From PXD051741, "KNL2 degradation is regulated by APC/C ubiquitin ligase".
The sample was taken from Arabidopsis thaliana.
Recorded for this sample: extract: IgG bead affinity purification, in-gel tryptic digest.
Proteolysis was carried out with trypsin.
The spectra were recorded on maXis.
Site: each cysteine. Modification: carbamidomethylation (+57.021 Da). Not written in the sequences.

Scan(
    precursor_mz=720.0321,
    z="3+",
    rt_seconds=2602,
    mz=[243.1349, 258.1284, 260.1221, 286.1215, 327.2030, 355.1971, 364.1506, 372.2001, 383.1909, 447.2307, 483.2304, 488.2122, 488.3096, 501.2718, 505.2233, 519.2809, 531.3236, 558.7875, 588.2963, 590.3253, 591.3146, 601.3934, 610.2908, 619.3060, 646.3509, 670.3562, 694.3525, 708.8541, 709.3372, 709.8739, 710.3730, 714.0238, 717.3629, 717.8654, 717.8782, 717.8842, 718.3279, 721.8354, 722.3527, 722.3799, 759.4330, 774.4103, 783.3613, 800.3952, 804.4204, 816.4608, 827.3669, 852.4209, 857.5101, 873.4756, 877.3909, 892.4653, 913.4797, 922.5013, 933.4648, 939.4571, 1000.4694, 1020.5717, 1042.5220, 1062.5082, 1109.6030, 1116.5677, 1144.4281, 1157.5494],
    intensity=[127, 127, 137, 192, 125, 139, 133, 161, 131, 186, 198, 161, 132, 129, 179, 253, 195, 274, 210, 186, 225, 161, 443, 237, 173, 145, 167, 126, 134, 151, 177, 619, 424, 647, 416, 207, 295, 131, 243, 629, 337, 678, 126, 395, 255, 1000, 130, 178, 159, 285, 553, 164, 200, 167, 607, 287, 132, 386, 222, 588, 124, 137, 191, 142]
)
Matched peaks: none
Best candidate: no reliable match